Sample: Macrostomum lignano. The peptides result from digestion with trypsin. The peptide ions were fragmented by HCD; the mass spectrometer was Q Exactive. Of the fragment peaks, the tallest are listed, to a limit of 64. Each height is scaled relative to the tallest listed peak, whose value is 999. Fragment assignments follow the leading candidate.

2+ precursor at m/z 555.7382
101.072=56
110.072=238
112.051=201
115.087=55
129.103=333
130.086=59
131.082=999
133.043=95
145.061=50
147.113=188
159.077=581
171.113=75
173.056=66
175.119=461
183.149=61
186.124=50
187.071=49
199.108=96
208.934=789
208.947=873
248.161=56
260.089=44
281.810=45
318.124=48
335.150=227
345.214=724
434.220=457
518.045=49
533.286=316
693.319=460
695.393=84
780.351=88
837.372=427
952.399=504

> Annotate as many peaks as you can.
y1 +R: 175.119
y2 +C[Carbamidomethyl]: 335.150
y3 +V: 434.220
y4 +V: 533.286
y5 +C[Carbamidomethyl]: 693.319
y6 +S: 780.351
y7 +G: 837.372
y8 +D: 952.399
b2 +SA: 159.077
y2-NH3: 318.124
a2: 131.082
int. GS: 145.061
int. DG: 173.056
int. AD: 187.071
int. DGS: 260.089
imm C(cam): 133.043

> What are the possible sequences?
SADGSC[Carbamidomethyl]VVC[Carbamidomethyl]R
Confidence in the match: 99%
Other contenders: -

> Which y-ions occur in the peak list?
y1, y2, y3, y4, y5, y6, y7 and y8.

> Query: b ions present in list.
b2.

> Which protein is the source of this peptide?
D-3-phosphoglycerate dehydrogenase (A0A1I8IMH5), residues 1064 to 1073; number of other genes with the same peptide: 3.